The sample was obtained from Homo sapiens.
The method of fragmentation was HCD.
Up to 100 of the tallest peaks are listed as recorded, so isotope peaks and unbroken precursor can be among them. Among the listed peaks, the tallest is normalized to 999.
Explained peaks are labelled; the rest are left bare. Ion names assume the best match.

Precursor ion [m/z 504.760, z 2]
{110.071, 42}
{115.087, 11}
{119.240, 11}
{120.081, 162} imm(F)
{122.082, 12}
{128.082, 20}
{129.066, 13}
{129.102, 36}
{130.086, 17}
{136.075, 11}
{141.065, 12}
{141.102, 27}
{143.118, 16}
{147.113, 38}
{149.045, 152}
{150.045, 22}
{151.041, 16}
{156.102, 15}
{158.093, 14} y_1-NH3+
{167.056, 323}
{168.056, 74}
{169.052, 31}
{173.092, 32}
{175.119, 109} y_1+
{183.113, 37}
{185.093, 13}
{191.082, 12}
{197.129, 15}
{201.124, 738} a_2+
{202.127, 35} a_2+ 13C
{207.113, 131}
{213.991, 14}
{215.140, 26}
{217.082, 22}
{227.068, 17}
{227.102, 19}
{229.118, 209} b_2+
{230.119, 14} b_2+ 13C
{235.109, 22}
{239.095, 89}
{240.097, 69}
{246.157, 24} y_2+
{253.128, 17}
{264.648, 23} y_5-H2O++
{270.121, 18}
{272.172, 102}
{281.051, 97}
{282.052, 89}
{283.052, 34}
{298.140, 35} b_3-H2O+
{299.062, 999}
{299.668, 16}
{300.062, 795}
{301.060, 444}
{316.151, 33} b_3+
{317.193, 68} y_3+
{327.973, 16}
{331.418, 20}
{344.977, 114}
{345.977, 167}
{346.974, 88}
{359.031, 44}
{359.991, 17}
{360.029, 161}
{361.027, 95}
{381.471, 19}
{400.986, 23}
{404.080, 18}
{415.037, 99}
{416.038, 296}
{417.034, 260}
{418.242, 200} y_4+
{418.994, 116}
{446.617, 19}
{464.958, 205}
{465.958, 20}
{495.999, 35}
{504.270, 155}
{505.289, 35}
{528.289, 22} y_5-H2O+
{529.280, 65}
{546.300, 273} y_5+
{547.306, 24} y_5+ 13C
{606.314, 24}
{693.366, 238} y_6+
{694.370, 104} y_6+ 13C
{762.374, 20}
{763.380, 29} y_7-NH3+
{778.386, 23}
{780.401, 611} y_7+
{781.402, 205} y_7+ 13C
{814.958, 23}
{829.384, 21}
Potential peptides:
* DLSFQTAAR (99%)
Molecular formula: C43H69N13O15 | Theoretical neutral mass: 1007.5036 Da | Backbone bonds with an ion: 7 of 8 | Taxon: Homo sapiens | Measured neutral mass: 1007.505 Da | Order taken from the database: D1-L2